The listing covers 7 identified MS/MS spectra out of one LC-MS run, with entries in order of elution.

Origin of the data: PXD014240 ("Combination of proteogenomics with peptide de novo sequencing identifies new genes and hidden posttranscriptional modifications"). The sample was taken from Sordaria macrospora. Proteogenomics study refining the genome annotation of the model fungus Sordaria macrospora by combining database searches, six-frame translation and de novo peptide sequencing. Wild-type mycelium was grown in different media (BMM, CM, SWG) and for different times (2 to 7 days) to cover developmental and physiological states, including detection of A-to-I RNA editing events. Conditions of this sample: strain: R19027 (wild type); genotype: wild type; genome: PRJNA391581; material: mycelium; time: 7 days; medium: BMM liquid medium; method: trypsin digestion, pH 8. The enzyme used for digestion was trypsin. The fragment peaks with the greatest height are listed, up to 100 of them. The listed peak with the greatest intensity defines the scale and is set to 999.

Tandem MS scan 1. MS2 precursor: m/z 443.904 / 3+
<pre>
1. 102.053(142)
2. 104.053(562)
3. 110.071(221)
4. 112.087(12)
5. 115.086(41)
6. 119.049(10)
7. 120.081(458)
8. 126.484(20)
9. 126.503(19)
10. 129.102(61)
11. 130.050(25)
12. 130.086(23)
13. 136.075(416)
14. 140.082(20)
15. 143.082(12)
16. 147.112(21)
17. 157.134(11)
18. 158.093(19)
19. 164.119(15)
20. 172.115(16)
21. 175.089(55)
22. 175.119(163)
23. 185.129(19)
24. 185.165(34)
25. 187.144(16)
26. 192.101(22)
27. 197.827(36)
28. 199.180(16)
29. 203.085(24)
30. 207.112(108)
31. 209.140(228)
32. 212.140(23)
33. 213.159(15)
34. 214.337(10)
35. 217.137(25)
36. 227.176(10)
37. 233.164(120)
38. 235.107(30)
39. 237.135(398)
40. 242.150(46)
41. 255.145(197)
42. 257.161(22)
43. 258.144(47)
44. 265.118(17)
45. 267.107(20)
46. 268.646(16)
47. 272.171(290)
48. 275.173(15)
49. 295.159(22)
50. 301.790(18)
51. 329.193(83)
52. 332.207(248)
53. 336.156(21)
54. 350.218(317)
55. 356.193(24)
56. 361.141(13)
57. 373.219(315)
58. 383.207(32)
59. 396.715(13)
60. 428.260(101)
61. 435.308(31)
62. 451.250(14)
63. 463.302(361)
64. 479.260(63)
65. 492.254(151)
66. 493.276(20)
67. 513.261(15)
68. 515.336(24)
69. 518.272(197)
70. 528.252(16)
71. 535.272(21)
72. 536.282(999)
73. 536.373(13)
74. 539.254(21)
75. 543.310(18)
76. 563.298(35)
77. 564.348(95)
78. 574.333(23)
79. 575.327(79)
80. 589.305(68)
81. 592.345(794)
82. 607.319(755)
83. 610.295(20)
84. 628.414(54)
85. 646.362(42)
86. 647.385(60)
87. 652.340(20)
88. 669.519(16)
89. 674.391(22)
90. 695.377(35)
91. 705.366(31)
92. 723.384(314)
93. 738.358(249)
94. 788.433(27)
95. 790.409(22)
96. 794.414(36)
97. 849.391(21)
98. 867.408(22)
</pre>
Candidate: HVLLEMAYTPR, 99%
Share of listed intensity explained: 76%; Residues whose order the peaks leave open: H1-V2
Fragment ions: [(175.12, "y1"), (272.17, "y2"), (373.22, "y3"), (536.28, "y4"), (268.65, "y4++"), (607.32, "y5"), (738.36, "y6"), (867.41, "y7"), (237.14, "b2"), (350.22, "b3"), (463.30, "b4"), (592.35, "b5"), (723.38, "b6"), (158.09, "y1-NH3"), (255.15, "y2-NH3"), (356.19, "y3-NH3"), (518.27, "y4-H2O"), (589.31, "y5-H2O"), (295.16, "y5-H2O++"), (849.39, "y7-H2O"), (332.21, "b3-H2O"), (574.33, "b5-H2O"), (209.14, "a2"), (435.31, "a4"), (564.35, "a5"), (175.09, "int. MA-CO"), (185.17, "int. VL-CO"), (199.18, "int. LL-CO"), (203.09, "int. MA"), (207.11, "int. AY-CO"), (213.16, "int. VL"), (227.18, "int. LL"), (235.11, "int. AY"), (265.12, "int. YT"), (336.16, "int. AYT"), (104.05, "imm. M"), (110.07, "imm. H"), (112.09, "imm. R-NH3"), (136.08, "imm. Y")]
Further peaks fit a co-eluting peptide: AGLAFPVGR (2+), giving b3 242.15, y4 428.26, y5 575.33, y6 646.36

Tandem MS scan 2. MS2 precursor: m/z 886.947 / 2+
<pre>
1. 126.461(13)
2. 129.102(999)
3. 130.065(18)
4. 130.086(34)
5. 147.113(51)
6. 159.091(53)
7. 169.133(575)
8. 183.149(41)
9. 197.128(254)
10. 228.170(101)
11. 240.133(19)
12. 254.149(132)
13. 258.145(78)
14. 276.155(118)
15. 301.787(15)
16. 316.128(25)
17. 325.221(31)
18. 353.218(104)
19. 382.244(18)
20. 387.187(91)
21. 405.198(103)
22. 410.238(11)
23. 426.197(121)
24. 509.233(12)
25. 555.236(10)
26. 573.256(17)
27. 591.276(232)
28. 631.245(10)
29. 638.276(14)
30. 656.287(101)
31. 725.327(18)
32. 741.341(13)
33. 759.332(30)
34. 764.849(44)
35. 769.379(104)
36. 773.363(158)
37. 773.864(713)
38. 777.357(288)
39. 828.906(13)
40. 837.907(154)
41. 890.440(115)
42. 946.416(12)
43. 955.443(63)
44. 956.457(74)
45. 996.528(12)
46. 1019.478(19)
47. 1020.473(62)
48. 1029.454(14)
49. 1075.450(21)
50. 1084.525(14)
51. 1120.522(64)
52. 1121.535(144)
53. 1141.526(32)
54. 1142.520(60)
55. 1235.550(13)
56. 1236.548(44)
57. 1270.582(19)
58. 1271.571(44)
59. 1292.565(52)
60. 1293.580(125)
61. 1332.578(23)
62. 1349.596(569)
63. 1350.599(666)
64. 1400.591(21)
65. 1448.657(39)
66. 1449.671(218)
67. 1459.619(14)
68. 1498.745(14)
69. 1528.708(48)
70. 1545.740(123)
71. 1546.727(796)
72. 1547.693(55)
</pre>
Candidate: VKPVGGDTEIWWEEK, 99%
Share of listed intensity explained: 52%; Residues whose order the peaks leave open: V1-K2
Fragment ions: [(147.11, "y1"), (276.16, "y2"), (405.20, "y3"), (591.28, "y4"), (777.36, "y5"), (890.44, "y6"), (1019.48, "y7"), (1120.52, "y8"), (1235.55, "y9"), (1292.57, "y10"), (1349.60, "y11"), (1448.66, "y12"), (1545.74, "y13"), (773.36, "y13++"), (228.17, "b2"), (325.22, "b3"), (996.53, "b10"), (129.10, "y1-H2O"), (130.09, "y1-NH3"), (258.15, "y2-H2O"), (387.19, "y3-H2O"), (573.26, "y4-H2O"), (759.33, "y5-H2O"), (638.28, "y10-NH3++"), (1332.58, "y11-NH3"), (1528.71, "y13-NH3"), (764.85, "y13-NH3++"), (828.91, "y14-NH3++"), (254.15, "int. PVG"), (382.24, "int. KPVG"), (426.20, "int. PVGGD"), (159.09, "imm. W"), (1350.60, "y11 isotope")]

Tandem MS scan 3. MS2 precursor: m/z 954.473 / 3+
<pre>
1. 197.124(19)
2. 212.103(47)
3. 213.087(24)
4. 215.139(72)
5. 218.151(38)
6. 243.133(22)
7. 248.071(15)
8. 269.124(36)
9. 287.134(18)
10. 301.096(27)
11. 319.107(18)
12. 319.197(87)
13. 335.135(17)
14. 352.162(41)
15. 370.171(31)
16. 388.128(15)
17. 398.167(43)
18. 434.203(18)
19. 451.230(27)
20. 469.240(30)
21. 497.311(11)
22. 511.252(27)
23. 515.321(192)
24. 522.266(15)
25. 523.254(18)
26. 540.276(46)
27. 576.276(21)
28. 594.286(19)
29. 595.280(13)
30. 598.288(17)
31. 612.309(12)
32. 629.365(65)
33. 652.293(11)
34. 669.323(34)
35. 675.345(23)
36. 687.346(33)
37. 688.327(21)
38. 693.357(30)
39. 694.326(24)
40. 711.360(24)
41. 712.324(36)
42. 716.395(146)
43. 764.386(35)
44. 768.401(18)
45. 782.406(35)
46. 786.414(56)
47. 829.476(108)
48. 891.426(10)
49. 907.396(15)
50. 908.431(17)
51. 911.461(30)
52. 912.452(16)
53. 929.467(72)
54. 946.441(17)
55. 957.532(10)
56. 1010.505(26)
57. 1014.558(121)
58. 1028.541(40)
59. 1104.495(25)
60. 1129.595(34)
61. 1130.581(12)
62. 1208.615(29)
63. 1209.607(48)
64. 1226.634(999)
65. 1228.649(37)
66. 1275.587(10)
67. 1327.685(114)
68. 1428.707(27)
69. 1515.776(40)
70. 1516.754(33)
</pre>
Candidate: ELPNGTVAFVC[Carbamidomethyl]SASTTPDGQLSNPVTAK, 99%
Share of listed intensity explained: 81%; Residues whose order the peaks leave open: E1-L2, P3-G5, C11-S12, P24-V25, A27-K28
Fragment ions: [(218.15, "y2"), (319.20, "y3"), (515.32, "y5"), (629.37, "y6"), (716.40, "y7"), (829.48, "y8"), (957.53, "y9"), (1014.56, "y10"), (1129.60, "y11"), (1226.63, "y12"), (1327.69, "y13"), (1428.71, "y14"), (1515.78, "y15"), (243.13, "b2"), (511.25, "b5"), (612.31, "b6"), (711.36, "b7"), (782.41, "b8"), (929.47, "b9"), (1028.54, "b10"), (1275.59, "b12"), (497.31, "y5-H2O"), (1208.62, "y12-H2O"), (1209.61, "y12-NH3"), (908.43, "y18-H2O++"), (594.29, "b6-H2O"), (595.28, "b6-NH3"), (693.36, "b7-H2O"), (764.39, "b8-H2O"), (911.46, "b9-H2O"), (912.45, "b9-NH3"), (215.14, "a2"), (212.10, "int. PN"), (213.09, "int. PD"), (248.07, "int. C[Carbamidomethyl]S"), (269.12, "int. PNG"), (301.10, "int. C[Carbamidomethyl]SA-H2O"), (319.11, "int. C[Carbamidomethyl]SA"), (370.17, "int. PNGT"), (398.17, "int. PDGQ"), (469.24, "int. PNGTV"), (540.28, "int. PNGTVA")]

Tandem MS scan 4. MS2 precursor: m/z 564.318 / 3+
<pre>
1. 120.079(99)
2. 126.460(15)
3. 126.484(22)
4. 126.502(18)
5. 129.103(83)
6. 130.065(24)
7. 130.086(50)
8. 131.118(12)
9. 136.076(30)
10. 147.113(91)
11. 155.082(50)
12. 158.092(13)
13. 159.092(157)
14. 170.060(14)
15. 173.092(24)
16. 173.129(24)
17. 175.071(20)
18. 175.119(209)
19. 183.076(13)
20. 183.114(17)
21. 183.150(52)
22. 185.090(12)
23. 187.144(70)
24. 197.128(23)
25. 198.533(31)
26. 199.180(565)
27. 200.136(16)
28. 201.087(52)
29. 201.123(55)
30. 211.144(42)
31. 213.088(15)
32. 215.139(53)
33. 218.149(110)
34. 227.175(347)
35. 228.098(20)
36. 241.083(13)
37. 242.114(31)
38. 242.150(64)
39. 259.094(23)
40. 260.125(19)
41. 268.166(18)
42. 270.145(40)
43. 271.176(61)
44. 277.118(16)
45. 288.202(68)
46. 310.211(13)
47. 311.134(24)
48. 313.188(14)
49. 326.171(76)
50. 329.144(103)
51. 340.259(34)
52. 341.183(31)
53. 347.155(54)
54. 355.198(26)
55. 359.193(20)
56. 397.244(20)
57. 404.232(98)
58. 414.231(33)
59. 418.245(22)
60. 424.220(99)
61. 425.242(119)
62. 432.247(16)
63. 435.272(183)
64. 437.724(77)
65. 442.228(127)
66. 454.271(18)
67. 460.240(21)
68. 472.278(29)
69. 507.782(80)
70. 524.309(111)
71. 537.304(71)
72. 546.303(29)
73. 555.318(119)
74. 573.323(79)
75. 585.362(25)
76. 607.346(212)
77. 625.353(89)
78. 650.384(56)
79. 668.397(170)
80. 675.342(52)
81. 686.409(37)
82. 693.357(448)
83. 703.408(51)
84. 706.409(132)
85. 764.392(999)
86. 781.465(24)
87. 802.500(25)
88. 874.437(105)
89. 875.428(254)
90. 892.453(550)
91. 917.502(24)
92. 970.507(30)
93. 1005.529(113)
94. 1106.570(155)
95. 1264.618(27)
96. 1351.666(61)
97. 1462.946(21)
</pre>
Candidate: IIISSATLQAEEFLR, 99%
Share of listed intensity explained: 65%; Residues whose order the peaks leave open: S4-A6
Fragment ions: [(175.12, "y1"), (288.20, "y2"), (435.27, "y3"), (693.36, "y5"), (764.39, "y6"), (892.45, "y7"), (1005.53, "y8"), (227.18, "b2"), (340.26, "b3"), (585.36, "b6"), (686.41, "b7"), (158.09, "y1-NH3"), (271.18, "y2-NH3"), (418.25, "y3-NH3"), (546.30, "y4-H2O"), (675.34, "y5-H2O"), (874.44, "y7-H2O"), (875.43, "y7-NH3"), (437.72, "y7-H2O++"), (668.40, "b7-H2O"), (199.18, "a2"), (155.08, "int. AT-H2O"), (173.09, "int. AT"), (173.13, "int. IS-CO"), (175.07, "int. SS"), (183.08, "int. AE-H2O"), (183.11, "int. IS-H2O"), (187.14, "int. TL-CO"), (197.13, "int. TL-H2O"), (201.09, "int. AE"), (201.12, "int. IS"), (215.14, "int. TL"), (241.08, "int. EE-H2O"), (242.11, "int. SAT-H2O"), (242.15, "int. LQ"), (259.09, "int. EE"), (260.13, "int. SAT"), (277.12, "int. EF"), (311.13, "int. QAE-H2O"), (313.19, "int. LQA"), (329.14, "int. QAE"), (347.16, "int. SSAT"), (359.19, "int. ISSA"), (442.23, "int. LQAE"), (120.08, "imm. F")]

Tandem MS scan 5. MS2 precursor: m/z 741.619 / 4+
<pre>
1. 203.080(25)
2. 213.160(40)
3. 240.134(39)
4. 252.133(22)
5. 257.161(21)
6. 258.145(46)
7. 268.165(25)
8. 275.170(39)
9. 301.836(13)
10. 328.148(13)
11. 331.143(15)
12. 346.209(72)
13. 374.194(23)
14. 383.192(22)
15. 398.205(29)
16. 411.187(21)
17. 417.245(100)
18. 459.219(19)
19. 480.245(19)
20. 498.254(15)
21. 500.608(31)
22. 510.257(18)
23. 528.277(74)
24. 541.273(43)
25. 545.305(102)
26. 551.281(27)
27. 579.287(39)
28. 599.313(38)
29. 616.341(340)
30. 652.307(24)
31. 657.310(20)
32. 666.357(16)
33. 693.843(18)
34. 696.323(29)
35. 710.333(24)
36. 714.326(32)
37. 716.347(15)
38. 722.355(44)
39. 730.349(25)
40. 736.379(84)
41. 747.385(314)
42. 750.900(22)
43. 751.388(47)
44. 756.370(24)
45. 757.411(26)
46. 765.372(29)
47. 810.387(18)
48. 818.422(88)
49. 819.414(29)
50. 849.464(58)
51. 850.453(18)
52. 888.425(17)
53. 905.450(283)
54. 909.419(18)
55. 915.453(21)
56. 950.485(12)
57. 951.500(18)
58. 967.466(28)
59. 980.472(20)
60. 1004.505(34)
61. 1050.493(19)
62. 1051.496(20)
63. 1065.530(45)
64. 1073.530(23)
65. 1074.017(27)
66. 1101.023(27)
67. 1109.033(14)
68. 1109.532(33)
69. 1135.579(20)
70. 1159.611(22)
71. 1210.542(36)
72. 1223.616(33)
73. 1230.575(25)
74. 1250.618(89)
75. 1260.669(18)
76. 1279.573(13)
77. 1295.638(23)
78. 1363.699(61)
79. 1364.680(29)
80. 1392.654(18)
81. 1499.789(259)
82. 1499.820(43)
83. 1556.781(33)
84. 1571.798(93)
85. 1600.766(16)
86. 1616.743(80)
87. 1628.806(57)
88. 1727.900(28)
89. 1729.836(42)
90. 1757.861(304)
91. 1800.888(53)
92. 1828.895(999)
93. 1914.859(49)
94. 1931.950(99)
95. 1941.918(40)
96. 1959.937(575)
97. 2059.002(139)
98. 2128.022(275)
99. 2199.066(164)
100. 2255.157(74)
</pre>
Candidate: IVEWAHITNADIHAGEAMVSAMAQAAQK, 99%
Share of listed intensity explained: 71%; Residues whose order the peaks leave open: I1-V2, E3-W4, T8-A10, H13-A14, Q27-K28
Fragment ions: [(275.17, "y2"), (346.21, "y3"), (417.25, "y4"), (545.31, "y5"), (616.34, "y6"), (747.39, "y7"), (374.19, "y7++"), (818.42, "y8"), (905.45, "y9"), (1392.65, "y14"), (1600.77, "y16"), (213.16, "b2"), (528.28, "b4"), (599.31, "b5"), (736.38, "b6"), (849.46, "b7"), (1135.58, "b10"), (1250.62, "b11"), (1363.70, "b12"), (1571.80, "b14"), (1628.81, "b15"), (1757.86, "b16"), (1828.90, "b17"), (1959.94, "b18"), (980.47, "b18++"), (2059.00, "b19"), (1073.53, "b20++"), (1109.03, "b21++"), (257.16, "y2-H2O"), (258.15, "y2-NH3"), (730.35, "y7-NH3"), (888.43, "y9-NH3"), (1941.92, "b18-H2O"), (2128.02, "b20-H2O"), (2199.07, "b21-H2O"), (1931.95, "a18"), (331.14, "int. MAQ"), (1109.53, "b21++ isotope")]

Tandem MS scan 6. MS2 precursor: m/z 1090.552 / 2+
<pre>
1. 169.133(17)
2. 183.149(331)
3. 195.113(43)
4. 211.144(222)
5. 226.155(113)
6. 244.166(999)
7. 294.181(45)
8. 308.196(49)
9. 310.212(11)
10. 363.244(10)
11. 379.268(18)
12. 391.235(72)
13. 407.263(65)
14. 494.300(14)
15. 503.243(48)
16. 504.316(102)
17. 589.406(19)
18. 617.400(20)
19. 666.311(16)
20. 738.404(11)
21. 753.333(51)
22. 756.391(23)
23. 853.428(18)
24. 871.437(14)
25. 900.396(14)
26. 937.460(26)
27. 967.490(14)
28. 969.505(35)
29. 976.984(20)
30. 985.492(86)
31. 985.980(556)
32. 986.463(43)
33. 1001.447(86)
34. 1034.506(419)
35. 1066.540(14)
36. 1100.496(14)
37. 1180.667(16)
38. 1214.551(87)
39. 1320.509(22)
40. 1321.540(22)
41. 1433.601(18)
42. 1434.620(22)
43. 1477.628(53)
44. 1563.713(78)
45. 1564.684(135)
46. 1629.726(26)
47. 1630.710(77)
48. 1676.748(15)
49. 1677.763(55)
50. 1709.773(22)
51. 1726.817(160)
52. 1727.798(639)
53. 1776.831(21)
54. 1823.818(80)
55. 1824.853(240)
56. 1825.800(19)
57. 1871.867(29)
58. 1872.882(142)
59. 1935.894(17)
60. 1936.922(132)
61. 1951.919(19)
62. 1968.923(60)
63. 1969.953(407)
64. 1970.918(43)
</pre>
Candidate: LPPPVLSFDNVTFSYSGDPK, 99%
Share of listed intensity explained: 52%; Residues whose order the peaks leave open: L1-P2, P4-V5, S7-D9, N10-V11, S16-D18, P19-K20
Fragment ions: [(244.17, "y2"), (503.24, "y5"), (666.31, "y6"), (753.33, "y7"), (900.40, "y8"), (1001.45, "y9"), (1214.55, "y11"), (1563.71, "y14"), (1676.75, "y15"), (1872.88, "y17"), (1969.95, "y18"), (985.49, "y18++"), (211.14, "b2"), (308.20, "b3"), (504.32, "b5"), (617.40, "b6"), (1936.92, "b18"), (226.16, "y2-H2O"), (1951.92, "y18-H2O"), (976.98, "y18-NH3++"), (183.15, "a2"), (589.41, "a6"), (195.11, "int. PP"), (294.18, "int. PPV"), (310.21, "int. PVL"), (391.24, "int. PPPV"), (407.26, "int. PPVL")]

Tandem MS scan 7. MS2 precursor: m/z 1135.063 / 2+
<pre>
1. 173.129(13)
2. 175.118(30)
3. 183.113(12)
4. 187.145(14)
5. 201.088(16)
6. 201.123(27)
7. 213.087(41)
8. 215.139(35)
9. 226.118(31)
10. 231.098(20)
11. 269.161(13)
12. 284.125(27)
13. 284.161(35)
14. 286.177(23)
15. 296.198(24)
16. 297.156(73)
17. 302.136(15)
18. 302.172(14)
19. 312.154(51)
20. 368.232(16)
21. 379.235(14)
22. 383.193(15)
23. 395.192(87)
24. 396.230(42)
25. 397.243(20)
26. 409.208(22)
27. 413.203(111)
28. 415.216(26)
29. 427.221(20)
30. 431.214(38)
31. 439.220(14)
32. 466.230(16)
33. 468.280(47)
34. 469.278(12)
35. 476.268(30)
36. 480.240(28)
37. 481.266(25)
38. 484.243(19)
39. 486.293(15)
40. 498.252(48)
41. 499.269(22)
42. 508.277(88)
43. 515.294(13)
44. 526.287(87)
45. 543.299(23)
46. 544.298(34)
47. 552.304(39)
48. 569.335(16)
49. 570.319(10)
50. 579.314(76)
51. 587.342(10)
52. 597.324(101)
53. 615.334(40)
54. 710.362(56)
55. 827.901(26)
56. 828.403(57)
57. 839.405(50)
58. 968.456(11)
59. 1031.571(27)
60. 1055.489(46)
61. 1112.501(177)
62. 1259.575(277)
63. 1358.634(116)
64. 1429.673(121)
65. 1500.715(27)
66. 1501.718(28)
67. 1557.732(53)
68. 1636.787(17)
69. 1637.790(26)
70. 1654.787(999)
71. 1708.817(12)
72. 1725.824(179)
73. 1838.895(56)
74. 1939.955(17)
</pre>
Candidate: ETVTLAPGAAVFGSEESFGMIR, 99%
Share of listed intensity explained: 76%; Residues whose order the peaks leave open: E1-T2, S17-F18, G19-I21
Fragment ions: [(175.12, "y1"), (476.27, "y4"), (710.36, "y6"), (839.41, "y7"), (968.46, "y8"), (1055.49, "y9"), (1112.50, "y10"), (1259.58, "y11"), (1358.63, "y12"), (1429.67, "y13"), (1500.72, "y14"), (1557.73, "y15"), (1654.79, "y16"), (827.90, "y16++"), (1725.82, "y17"), (1838.90, "y18"), (1939.96, "y19"), (231.10, "b2"), (431.21, "b4"), (544.30, "b5"), (615.33, "b6"), (1636.79, "y16-H2O"), (1708.82, "y17-NH3"), (213.09, "b2-H2O"), (312.15, "b3-H2O"), (413.20, "b4-H2O"), (526.29, "b5-H2O"), (597.32, "b6-H2O"), (302.17, "a3"), (587.34, "a6"), (173.13, "int. TV-CO"), (183.11, "int. TV-H2O"), (187.15, "int. TL-CO"), (201.12, "int. TV"), (215.14, "int. TL"), (226.12, "int. APG"), (286.18, "int. TLA"), (297.16, "int. APGA"), (1501.72, "y14 isotope"), (1637.79, "y16-H2O isotope")]